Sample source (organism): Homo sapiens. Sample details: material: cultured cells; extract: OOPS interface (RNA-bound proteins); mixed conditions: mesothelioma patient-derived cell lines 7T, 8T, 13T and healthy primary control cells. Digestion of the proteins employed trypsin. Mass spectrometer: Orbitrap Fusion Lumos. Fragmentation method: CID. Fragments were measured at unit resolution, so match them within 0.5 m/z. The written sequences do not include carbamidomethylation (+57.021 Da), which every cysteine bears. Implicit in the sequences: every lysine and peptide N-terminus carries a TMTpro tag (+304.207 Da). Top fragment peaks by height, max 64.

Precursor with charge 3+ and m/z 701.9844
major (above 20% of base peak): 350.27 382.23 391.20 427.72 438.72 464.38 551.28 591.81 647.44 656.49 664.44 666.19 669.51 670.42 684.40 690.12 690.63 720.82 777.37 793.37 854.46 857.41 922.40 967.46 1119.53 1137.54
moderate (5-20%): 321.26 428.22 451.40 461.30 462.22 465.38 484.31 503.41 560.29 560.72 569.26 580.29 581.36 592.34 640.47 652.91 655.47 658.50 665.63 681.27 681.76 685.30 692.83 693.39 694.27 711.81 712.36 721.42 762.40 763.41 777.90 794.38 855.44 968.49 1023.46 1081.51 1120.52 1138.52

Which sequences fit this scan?
TCQCINTEELCSER - 99%

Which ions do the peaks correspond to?
391.20  y3
461.30  y7²⁺
551.28  y4
569.26  y9²⁺
591.81  b7²⁺
647.44  b8-H2O²⁺
656.49  b8²⁺
664.44  y5
711.81  b9-H2O²⁺
720.82  b9²⁺
777.37  b10²⁺
793.37  y6
794.38  y6 13C
854.46  b4
855.44  b4 13C
857.41  b11²⁺
922.40  y7
967.46  b5
968.49  b5 13C
1023.46  y8
1081.51  b6
1137.54  y9
1138.52  y9 13C

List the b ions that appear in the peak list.
b4, b5, b6, b7, b8, b9, b10 and b11.